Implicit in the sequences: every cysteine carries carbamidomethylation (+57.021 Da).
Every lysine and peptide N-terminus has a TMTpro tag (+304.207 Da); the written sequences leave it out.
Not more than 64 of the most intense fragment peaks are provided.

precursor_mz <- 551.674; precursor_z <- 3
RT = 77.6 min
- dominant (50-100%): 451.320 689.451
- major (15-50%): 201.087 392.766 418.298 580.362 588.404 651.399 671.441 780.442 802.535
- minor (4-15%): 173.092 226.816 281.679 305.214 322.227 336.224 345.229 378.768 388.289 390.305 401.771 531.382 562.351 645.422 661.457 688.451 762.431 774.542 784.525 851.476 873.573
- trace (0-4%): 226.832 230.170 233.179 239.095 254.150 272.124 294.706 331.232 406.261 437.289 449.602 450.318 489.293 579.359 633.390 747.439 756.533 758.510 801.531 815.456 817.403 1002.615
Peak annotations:
689.451	b4
451.320	y1
671.441	b4-18
580.362	y2
651.399	y3
802.535	b5
418.298	b1
588.404	b3
201.087	AE internal
780.442	y4
531.382	b2
873.573	b6
562.351	y2-18
661.457	a4
173.092	AE-28 internal
851.476	y5
305.214	intact tag
784.525	b5-18
281.679	y2-18(2+)
762.431	y4-18
390.305	a1
774.542	a5
633.390	y3-18
1002.615	b7
272.124	AEA internal
Top hit: ILGTIAEAEK
Assignment confidence: 0.99
Alternatives: none close
Mods: only the fixed ones
Molecular formula: C62[13C]14H131N13[15N]4O22
Share of listed intensity explained: 79%
Source protein: L-glutamate gamma-semialdehyde dehydrogenase (putA, Q6MNK1)
Protein positions: 829-838
Organism: Bdellovibrio bacteriovorus
Precursor neutral mass: 1652.000 Da

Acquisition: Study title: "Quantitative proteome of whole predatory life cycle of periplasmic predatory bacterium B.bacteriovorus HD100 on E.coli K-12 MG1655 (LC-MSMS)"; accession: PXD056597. organism=Bdellovibrio bacteriovorus HD100. Recorded for this sample: strain: HD100 and K-12 MG1655; material: cell pellet; genotype: wild type; medium: Ca/HEPES buffer. Enzyme: trypsin. Mass spectrometer used: Orbitrap Fusion Lumos.